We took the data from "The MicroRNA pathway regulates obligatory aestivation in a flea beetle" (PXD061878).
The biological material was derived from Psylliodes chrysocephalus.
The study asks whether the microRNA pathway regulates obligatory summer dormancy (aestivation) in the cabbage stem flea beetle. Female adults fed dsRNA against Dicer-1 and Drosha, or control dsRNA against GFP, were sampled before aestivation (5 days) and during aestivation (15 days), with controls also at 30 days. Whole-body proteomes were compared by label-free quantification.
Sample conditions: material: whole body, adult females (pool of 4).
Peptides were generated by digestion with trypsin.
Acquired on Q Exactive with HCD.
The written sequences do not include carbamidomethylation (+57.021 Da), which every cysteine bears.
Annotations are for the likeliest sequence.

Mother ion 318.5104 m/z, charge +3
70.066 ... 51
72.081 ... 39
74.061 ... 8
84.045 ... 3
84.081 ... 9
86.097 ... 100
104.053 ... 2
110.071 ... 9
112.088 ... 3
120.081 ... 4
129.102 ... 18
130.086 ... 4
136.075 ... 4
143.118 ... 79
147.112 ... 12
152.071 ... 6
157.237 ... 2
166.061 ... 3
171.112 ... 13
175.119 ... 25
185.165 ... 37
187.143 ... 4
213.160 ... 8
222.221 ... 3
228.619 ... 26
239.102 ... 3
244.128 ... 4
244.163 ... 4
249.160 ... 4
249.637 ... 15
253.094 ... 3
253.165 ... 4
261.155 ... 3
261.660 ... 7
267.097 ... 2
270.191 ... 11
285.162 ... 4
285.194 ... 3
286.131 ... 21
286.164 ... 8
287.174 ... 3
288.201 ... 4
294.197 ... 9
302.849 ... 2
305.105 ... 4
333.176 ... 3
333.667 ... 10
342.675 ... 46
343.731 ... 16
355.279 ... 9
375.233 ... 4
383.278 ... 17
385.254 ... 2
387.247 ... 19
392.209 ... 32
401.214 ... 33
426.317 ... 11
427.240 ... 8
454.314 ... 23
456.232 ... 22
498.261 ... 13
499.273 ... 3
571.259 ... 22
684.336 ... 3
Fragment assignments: y1 = 175.119 | y4 = 456.232 | y4++ = 228.619 | y5 = 571.259 | y5++ = 286.131 | y6 = 684.336 | y6++ = 342.675 | y7++ = 392.209 | b2 = 171.112 | y6-H2O++ = 333.667 | a2 = 143.118 | int LV-CO = 185.165 | int LV = 213.160 | int DH = 253.094 | V immonium = 72.081 | L/I immonium = 86.097 | H immonium = 110.071 | R-NH3 immonium = 112.088
Rank 1: GLVLDHGSR, probability 0.98
PTMs: none
Monoisotopic mass: 952.5090 Da
Explained intensity: 56%
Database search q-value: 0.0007
Protein's organism: Psylliodes chrysocephalus
Neutral mass: 952.509 Da